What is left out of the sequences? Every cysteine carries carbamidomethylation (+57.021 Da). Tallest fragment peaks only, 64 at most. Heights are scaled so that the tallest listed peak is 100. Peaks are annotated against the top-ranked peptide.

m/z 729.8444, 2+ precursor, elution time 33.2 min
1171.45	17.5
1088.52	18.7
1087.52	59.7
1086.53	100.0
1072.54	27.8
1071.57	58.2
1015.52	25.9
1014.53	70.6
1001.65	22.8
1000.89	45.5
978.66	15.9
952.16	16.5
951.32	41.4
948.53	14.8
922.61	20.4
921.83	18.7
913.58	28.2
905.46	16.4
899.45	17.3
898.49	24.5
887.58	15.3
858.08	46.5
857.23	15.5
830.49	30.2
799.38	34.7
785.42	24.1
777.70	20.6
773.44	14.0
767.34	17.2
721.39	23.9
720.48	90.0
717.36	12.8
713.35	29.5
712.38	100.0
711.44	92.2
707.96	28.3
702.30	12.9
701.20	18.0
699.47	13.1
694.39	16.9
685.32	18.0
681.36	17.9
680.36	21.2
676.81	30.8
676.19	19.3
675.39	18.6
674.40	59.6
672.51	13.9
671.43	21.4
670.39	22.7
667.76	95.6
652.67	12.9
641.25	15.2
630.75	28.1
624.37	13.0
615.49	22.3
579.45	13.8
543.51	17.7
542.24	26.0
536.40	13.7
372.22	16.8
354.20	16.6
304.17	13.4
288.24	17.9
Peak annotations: 288.24 is y2; 674.40 is y6; 773.44 is y7; 830.49 is y8; 1014.53 is y10; 1071.57 is y11; 536.40 is y11^2; 615.49 is y13^2; 542.24 is b7; 785.42 is b10; 1171.45 is b14; 767.34 is b10-H2O; 675.39 is y6 isotope; 1015.52 is y10 isotope; 1072.54 is y11 isotope
Putative peptide: GGDSAGPSGVGDVDLR [99%]
Mods: none | Molecular formula: C58H95N19O25 | Matched intensity: 24% | Backbone bonds with an ion: 8 of 15 | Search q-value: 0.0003 | Precursor neutral mass: 1457.674 Da | Stretches of unproven order: G1-D3, S4-A5, G11-D14, L15-R16

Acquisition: Source organism: Chlamydomonas reinhardtii. Conditions of this sample: run type: fraction series; material: whole cells; fraction: 50. Digestion of the proteins employed trypsin. Fragmentation was done with CID. The fragment scans are low resolution (about ±0.5 m/z).